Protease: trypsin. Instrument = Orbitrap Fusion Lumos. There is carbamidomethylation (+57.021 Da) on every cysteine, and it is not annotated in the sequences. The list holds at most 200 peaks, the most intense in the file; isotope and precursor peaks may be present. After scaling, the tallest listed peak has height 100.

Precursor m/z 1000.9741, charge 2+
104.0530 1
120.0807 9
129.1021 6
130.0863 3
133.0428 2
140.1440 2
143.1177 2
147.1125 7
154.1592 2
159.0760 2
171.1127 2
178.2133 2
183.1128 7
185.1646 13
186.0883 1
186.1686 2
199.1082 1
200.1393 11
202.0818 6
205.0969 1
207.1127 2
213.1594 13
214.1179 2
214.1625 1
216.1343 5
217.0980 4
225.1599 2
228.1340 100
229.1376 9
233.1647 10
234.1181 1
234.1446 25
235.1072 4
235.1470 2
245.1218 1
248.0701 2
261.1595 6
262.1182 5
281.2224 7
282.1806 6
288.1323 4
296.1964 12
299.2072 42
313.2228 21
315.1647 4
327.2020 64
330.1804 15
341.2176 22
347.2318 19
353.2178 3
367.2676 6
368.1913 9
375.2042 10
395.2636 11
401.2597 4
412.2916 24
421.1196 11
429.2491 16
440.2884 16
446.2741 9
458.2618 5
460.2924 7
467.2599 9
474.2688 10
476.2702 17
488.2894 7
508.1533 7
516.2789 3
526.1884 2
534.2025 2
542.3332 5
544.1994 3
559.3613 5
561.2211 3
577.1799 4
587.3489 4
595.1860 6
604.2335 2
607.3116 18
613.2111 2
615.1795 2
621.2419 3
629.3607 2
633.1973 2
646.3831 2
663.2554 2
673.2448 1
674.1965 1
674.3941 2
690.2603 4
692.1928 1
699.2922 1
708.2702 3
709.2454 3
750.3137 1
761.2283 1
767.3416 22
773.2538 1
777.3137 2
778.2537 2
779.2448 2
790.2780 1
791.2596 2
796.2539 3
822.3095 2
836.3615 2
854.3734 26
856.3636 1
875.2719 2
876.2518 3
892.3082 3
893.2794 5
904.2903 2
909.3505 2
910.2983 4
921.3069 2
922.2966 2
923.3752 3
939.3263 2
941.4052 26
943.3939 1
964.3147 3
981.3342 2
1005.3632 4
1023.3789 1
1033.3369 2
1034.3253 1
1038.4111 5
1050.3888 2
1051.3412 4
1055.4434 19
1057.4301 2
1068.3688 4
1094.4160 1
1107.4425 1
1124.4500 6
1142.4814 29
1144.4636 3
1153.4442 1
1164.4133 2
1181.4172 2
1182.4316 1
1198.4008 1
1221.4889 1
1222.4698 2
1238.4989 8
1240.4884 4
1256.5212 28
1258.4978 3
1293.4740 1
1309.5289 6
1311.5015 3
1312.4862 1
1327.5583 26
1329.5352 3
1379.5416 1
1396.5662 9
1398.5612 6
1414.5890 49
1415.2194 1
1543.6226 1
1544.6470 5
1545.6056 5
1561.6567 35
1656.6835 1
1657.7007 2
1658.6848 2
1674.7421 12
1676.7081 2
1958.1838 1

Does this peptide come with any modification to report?
No modifications to list.

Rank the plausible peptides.
GGLVLFSANSNSSCMELSK
Match confidence: 99%

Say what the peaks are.
  147.1125 y1
  234.1446 y2
  347.2318 y3
  476.2702 y4
  607.3116 y5
  767.3416 y6
  854.3734 y7
  941.4052 y8
  1055.4434 y9
  1142.4814 y10
  1256.5212 y11
  1327.5583 y12
  1414.5890 y13
  1561.6567 y14
  1674.7421 y15
  228.1340 b3
  327.2020 b4
  440.2884 b5
  587.3489 b6
  129.1021 y1-H2O
  130.0863 y1-NH3
  216.1343 y2-H2O
  458.2618 y4-H2O
  750.3137 y6-NH3
  836.3615 y7-H2O
  699.2922 y13-NH3(2+)
  200.1393 a3
  299.2072 a4
  412.2916 a5
  559.3613 a6
  143.1177 int. GL-CO
  159.0760 int. SA
  171.1127 int. GL
  185.1646 int. LV-CO
  186.0883 int. AN
  202.0818 int. NS
  207.1127 int. FS-CO
  213.1594 int. LV
  217.0980 int. FS-H2O
  233.1647 int. LF-CO
  235.1072 int. FS
  248.0701 int. SC
  261.1595 int. LF
  421.1196 int. CME
  508.1533 int. SCME
  534.2025 int. CMEL
  104.0530 immonium M
  120.0807 immonium F
  133.0428 immonium C(cam)
  186.1686 int. LV-CO iso1
  214.1625 int. LV iso1
  229.1376 b3 iso1
  235.1470 y2 iso1

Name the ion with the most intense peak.
The peak at m/z 228.1340 is assigned to b3, which represents the first 3 residues (GGL), charge 1+.